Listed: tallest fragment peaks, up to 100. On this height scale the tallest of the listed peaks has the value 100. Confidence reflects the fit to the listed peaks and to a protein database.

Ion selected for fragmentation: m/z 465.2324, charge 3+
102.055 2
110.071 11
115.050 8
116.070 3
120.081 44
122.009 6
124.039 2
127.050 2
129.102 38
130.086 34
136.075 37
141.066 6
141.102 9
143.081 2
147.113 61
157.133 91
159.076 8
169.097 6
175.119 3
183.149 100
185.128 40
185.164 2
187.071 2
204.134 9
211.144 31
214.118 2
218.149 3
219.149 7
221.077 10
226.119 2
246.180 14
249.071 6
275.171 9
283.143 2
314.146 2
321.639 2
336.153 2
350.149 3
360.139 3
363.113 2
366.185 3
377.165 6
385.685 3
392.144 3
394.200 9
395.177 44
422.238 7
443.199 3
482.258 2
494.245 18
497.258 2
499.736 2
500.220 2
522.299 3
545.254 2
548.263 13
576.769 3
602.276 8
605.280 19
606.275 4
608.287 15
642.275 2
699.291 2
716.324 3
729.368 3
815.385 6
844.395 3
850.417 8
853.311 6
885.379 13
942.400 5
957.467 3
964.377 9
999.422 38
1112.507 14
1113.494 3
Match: LAPIC[Methylthio]K[GG]NVC[Methylthio]VK
How sure: 0.90
Chemical formula: C58H104N16O15S4 | Monoisotopic mass: 1392.6750 Da | Backbone bonds with an ion: 9 of 10 | Protein match: Protein ECM21 (ECM21, P38167) | Residues: 612-622 | Taxon: Saccharomyces cerevisiae
Labelled peaks: 129.10 (y1-H2O+) | 130.09 (y1-NH3+) | 141.10 (internal AP-CO) | 147.11 (y1+) | 157.13 (a2+) | 169.10 (internal AP) | 183.15 (internal PI-CO) | 185.13 (b2+) | 211.14 (internal PI) | 214.12 (internal NV) | 221.08 (internal VC[Methylthio]-CO) | 246.18 (y2+) | 249.07 (internal VC[Methylthio]) | 360.14 (internal PIC[Methylthio]) | 363.11 (internal NVC[Methylthio]) | 377.17 (y3-H2O+) | 392.14 (internal C[Methylthio]K[GG]) | 395.18 (y3+) | 494.25 (y4+) | 500.22 (y7++) | 602.28 (internal PIC[Methylthio]K[GG]) | 605.28 (y9++) | 608.29 (y5+) | 716.32 (internal PIC[Methylthio]K[GG]N) | 815.39 (internal PIC[Methylthio]K[GG]NV) | 850.42 (y6+) | 999.42 (y7+) | 1112.51 (y8+)

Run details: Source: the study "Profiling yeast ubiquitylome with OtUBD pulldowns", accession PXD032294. Material from Saccharomyces cerevisiae was analysed. Sample conditions: material: whole cell lysate, affinity pulldown eluate; medium: YPD; time: mid-exponential phase. Digested with trypsin. The spectra were recorded on Q Exactive.